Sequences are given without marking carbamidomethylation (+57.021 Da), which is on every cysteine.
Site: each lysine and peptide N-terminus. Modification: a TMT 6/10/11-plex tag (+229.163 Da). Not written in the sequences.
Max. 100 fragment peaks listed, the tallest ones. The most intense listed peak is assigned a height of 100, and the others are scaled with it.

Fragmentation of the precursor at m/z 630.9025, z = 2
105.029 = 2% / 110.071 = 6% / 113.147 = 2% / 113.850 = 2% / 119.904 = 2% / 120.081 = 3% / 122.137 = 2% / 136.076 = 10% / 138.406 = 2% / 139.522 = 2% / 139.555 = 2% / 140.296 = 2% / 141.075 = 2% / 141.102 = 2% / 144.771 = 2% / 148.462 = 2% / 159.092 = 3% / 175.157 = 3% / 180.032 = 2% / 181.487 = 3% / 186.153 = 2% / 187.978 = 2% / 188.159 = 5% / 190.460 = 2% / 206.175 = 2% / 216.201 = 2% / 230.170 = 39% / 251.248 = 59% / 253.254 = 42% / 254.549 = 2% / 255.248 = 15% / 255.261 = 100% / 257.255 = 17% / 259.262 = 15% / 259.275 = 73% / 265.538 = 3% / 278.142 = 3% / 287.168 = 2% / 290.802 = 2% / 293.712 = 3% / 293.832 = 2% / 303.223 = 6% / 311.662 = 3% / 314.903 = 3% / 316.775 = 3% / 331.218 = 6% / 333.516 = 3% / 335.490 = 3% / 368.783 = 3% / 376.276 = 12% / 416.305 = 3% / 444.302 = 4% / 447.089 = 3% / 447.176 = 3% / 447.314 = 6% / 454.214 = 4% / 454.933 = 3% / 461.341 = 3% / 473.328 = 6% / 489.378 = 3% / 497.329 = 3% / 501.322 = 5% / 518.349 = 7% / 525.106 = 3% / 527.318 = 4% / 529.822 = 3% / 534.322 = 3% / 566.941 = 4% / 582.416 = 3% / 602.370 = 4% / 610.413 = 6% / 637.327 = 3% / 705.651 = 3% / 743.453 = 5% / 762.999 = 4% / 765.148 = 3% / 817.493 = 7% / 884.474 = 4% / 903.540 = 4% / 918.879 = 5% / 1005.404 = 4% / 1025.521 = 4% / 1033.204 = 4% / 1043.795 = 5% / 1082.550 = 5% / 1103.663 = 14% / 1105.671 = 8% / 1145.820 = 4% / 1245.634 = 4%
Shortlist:
1) TLGELAAK, probable, 90%
PTMs: only the fixed ones; Chemical formula: C51[13C]8H103N11[15N]2O16; Precursor error: +3.9 ppm; Protein match: 26S proteasome regulatory subunit RPN3 (MGAL_10B088474, A0A8B6GHX0); Taxon: Mytilus galloprovincialis
Ion assignments:
230.170 → tag ion
303.223 → a1
331.218 → b1
376.276 → y1
416.305 → a2
444.302 → b2
447.314 → y2
473.328 → a3
501.322 → b3
518.349 → y3
743.453 → b5
817.493 → y6

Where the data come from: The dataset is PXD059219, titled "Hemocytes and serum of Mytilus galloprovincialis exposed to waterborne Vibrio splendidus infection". The biological source of the sample is Mytilus galloprovincialis. Conditions of this sample: run type: fraction series; material: hemocytes; tmt mix: 5 control and 5 Vibrio splendidus infected pools; fraction: high pH fraction 6. The protein sample was treated with trypsin for digestion. For these measurements the instrument was LTQ Orbitrap Elite.